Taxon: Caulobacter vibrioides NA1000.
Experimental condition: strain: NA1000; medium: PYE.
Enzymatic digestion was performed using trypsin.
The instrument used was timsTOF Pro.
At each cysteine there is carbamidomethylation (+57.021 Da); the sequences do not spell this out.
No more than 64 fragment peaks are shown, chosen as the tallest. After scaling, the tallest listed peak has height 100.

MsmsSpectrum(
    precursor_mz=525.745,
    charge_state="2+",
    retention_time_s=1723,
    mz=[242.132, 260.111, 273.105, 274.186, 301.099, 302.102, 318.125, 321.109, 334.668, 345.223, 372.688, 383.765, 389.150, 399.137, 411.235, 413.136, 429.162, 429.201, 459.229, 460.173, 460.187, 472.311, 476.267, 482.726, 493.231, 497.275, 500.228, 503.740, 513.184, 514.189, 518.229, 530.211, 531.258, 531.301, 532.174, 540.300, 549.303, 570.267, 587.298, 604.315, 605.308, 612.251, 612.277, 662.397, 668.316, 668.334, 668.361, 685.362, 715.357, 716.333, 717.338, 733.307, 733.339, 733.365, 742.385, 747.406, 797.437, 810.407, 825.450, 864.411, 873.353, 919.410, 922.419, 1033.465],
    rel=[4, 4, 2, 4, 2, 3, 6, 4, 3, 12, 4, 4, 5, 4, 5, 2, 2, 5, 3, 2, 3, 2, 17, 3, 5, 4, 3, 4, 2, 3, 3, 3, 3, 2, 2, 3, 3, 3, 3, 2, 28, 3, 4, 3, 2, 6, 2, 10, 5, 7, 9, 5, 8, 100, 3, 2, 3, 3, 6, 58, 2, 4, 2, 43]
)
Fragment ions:
| m/z | ion |
|---|---|
| 274.186 | y2 +VR |
| 345.223 | y3 +A |
| 476.267 | y4 +M |
| 605.308 | y5 +E |
| 733.365 | y6 +Q |
| 864.411 | y7 +M |
| 318.125 | b2 +WM |
| 459.229 | y4-NH3 |
| 587.298 | y5-H2O |
| 715.357 | y6-H2O |
| 716.333 | y6-NH3 |
| 429.162 | b3-NH3 |
| 389.150 | int(MQE) |
| 460.187 | int(QEMA) |
Top hit: WMQEMAVR, confident, 99%
Chemical formula: C45H71N13O12S2; Theoretical neutral mass: 1049.4787 Da; Matched intensity: 53%; Bond coverage: 6 of 7; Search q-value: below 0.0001; Protein match: DUF599 domain-containing protein (CCNA_01070, A0A0H3C5G8)